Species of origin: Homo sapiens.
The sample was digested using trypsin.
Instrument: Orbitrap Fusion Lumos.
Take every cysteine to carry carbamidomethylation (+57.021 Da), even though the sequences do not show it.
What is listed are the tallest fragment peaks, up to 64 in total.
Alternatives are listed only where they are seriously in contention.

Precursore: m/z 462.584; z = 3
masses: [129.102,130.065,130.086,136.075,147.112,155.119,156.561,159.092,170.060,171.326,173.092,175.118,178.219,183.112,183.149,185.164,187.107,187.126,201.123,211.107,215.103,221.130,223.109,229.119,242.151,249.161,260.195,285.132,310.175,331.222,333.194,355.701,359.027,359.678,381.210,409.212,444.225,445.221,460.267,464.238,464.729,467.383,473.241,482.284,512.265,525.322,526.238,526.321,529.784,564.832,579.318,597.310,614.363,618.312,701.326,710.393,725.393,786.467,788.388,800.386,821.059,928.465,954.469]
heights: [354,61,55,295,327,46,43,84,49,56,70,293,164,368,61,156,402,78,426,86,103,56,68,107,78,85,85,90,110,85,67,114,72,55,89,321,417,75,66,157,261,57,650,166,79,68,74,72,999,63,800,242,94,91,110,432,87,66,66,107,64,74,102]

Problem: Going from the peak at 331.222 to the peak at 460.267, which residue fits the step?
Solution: Subtraction gives 129.045, which matches the residue mass of glutamate (E) (129.043).

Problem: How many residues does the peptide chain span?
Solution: It contains 11 residues.

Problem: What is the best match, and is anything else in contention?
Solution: EVVLQVEEERR (very strong, 99%)

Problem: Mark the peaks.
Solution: 175.118 = y1; 331.222 = y2; 460.267 = y3; 359.678 = y5++; 409.212 = y6++; 473.241 = y7++; 529.784 = y8++; 579.318 = y9++; 229.119 = b2; 701.326 = y5-NH3; 800.386 = y6-NH3; 464.238 = y7-H2O++; 464.729 = y7-NH3++; 211.107 = b2-H2O; 310.175 = b3-H2O; 597.310 = b10-H2O++; 201.123 = a2; 242.151 = internal LQ

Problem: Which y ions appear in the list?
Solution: y1, y2, y3, y5, y6, y7, y8 and y9.

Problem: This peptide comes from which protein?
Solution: Myosin-14 (MYH14, Q7Z406), residues 1870 to 1880.

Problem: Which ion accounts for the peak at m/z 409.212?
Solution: For m/z 409.212, the assignment is y6++: the last 6 residues (VEEERR), charge 2+.